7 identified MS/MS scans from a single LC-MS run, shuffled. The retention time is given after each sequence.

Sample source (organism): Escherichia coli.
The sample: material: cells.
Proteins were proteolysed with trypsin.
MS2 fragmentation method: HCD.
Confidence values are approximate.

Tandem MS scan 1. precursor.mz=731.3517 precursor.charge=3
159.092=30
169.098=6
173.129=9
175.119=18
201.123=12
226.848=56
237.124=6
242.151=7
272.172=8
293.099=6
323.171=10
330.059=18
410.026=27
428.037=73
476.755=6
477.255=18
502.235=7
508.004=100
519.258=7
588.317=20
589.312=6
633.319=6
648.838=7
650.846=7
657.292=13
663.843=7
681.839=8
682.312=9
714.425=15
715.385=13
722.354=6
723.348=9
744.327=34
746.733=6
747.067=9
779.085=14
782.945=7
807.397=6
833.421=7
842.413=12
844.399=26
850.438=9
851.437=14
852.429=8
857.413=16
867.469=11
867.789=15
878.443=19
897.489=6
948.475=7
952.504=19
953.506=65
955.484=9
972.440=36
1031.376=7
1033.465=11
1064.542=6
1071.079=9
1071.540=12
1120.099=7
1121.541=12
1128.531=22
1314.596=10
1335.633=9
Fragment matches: 159.092 is Imm-W, 175.119 is y1, 502.235 is b4-NH3, 519.258 is b4, 657.292 is y5, 715.385 is b6, 744.327 is y6, 857.413 is y7, 878.443 is b7, 972.440 is y8, 1121.541 is b9, 1128.531 is y10, 1314.596 is y11, 1335.633 is b11
Candidate: KFENPVYWGVDLSSEHER
Match confidence: very high, 99%
Next best: none close
RT (min): 86.7

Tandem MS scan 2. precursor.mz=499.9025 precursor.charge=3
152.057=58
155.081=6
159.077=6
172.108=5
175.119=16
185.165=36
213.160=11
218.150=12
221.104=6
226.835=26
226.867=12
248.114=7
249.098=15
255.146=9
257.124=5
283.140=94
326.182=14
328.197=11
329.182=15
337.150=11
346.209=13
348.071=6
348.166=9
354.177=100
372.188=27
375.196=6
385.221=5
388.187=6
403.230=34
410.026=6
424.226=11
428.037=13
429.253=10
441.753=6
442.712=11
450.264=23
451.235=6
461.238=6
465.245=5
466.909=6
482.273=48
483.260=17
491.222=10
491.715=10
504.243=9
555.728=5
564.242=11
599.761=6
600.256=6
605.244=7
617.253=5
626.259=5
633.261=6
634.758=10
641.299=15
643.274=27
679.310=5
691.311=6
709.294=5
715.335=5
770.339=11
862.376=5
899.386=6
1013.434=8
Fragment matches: 175.119 is y1, 185.165 is a2, 213.160 is b2, 375.196 is y3, 504.243 is y4, 555.728 is y9-NH3 2+, 564.242 is y9 2+, 599.761 is y10 2+, 634.758 is y11-NH3 2+, 641.299 is y5, 643.274 is y11 2+, 691.311 is y12-NH3 2+, 770.339 is y6, 899.386 is y7, 1013.434 is y8
Candidate: VLSANNEEHEAER
Match confidence: very high, 99%
Next best: none close
RT (min): 21.2

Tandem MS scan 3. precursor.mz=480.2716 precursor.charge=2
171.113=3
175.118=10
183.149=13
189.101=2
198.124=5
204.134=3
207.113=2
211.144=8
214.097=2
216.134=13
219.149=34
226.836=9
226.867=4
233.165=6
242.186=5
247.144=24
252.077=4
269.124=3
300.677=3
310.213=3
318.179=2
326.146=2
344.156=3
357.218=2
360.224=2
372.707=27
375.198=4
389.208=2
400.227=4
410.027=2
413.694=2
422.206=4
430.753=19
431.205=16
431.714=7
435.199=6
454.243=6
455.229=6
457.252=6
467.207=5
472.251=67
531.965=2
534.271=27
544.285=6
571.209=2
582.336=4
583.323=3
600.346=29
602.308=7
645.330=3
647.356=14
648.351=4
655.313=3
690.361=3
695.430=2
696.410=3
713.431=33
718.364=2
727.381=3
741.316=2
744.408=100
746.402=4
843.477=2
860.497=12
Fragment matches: 175.118 is y1, 198.124 is b2-H2O, 216.134 is b2, 310.213 is internal PIV, 372.707 is y6 2+, 435.199 is y3, 534.271 is y4, 647.356 is y5, 727.381 is y6-NH3, 744.408 is y6
Candidate: SKPIVMER
Match confidence: very high, 99%
Next best: none close
Further peaks fit a co-eluting peptide: VFIKPGNGK [z=2] - 204.134 is y2, 247.144 is b2, 318.179 is y3, 375.198 is y4, 472.251 is y5, 600.346 is y6, 713.431 is y7, 860.497 is y8
RT (min): 24.2

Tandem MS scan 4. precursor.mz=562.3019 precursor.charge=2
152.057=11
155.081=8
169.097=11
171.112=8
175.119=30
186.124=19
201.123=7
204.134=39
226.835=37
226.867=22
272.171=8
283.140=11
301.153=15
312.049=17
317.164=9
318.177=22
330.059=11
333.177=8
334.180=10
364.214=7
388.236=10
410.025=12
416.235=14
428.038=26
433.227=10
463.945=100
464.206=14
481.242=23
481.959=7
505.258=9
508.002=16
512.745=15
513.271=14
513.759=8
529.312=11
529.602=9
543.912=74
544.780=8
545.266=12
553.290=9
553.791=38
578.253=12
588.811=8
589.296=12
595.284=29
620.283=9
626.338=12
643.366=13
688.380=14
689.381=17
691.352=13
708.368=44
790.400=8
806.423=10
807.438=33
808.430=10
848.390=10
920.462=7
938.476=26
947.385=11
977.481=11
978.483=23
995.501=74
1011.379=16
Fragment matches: 169.097 is b2-NH3, 186.124 is b2, 204.134 is y2, 301.153 is y3-NH3, 317.164 is b3, 318.177 is y3, 388.236 is a4, 416.235 is b4, 481.242 is y4, 529.312 is b5, 553.290 is precursor-H2O 2+, 553.791 is precursor-NH3 2+, 578.253 is y5-NH3, 595.284 is y5, 626.338 is b6-NH3, 643.366 is b6, 708.368 is y6, 806.423 is b7, 807.438 is y7, 920.462 is b8, 938.476 is y8, 977.481 is b9, 995.501 is y9
Candidate: KGMVLNYNGK
Match confidence: very high, 99%
Next best: none close
RT (min): 36.6

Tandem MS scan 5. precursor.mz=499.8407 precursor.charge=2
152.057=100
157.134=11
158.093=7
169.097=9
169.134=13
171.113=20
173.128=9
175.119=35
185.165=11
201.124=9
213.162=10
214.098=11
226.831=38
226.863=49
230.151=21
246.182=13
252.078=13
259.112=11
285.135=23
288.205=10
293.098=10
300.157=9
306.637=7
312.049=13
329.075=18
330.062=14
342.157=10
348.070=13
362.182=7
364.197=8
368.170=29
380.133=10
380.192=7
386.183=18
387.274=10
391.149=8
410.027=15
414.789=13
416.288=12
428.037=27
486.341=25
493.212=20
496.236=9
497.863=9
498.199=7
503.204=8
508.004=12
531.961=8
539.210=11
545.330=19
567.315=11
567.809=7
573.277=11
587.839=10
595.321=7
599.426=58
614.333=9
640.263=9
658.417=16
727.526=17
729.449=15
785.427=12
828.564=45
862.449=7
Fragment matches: 158.093 is y1-NH3, 171.113 is b2, 175.119 is y1, 387.274 is y3, 414.789 is y7 2+, 486.341 is y4, 599.426 is y5, 727.526 is y6, 828.564 is y7
Candidate: AVTKLVLVR
Match confidence: very high, 99%
Next best: none close
RT (min): 53.1

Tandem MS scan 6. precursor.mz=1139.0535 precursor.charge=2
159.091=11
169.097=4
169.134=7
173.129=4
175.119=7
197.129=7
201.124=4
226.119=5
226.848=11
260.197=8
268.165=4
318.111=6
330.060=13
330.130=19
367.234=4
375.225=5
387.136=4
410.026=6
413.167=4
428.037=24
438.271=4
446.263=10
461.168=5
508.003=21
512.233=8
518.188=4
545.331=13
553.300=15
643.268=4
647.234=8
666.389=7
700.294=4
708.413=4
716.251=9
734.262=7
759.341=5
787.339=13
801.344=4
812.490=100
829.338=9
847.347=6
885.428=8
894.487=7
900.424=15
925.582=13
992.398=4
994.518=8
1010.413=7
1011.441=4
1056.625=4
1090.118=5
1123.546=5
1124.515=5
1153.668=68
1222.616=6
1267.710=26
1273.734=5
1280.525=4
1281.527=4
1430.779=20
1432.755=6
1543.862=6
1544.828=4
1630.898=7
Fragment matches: 173.129 is internal SL-CO, 201.124 is internal SL, 260.197 is y2, 268.165 is internal LPG, 318.111 is internal MGE, 330.130 is b3, 367.234 is internal PGIV, 375.225 is y3, 438.271 is internal PGIVA, 446.263 is y4, 461.168 is b4, 518.188 is b5, 545.331 is y5, 553.300 is internal PGIVAD, 647.234 is b6, 716.251 is b7-H2O, 734.262 is b7, 812.490 is y8, 829.338 is b8-H2O, 847.347 is b8, 925.582 is y9, 992.398 is b9-H2O, 1010.413 is b9, 1056.625 is y10, 1153.668 is y11, 1267.710 is y12, 1430.779 is y13, 1543.862 is y14, 1630.898 is y15
Candidate: DDVMGESLYNPMLPGIVADLK
Match confidence: high, 90%
Next best: none close
RT (min): 113.7

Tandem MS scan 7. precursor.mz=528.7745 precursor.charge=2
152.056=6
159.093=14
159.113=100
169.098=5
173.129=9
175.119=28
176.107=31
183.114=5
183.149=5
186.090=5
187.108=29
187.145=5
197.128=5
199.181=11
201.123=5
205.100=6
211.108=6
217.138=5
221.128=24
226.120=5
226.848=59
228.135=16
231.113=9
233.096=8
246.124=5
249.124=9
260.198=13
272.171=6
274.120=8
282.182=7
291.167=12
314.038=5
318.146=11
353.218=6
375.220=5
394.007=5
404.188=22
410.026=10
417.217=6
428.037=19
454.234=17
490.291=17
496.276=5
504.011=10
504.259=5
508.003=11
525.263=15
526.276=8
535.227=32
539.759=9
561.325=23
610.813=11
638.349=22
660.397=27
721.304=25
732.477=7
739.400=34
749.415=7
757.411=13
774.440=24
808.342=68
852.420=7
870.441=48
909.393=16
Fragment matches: 159.113 is a2, 169.098 is b2-H2O, 187.108 is b2, 291.167 is y3, 318.146 is b3, 417.217 is internal MTLA, 454.234 is y4, 525.263 is y5, 638.349 is y6, 739.400 is y7, 852.420 is y8-H2O, 870.441 is y8
Candidate: SVMTLAYGSK
Match confidence: very high, 99%
Next best: none close
Further peaks fit a co-eluting peptide: FTSWMGGDR [z=2] - 175.119 is y1, 249.124 is b2, 404.188 is y4, 535.227 is y5, 808.342 is y7, 909.393 is y8
RT (min): 57.8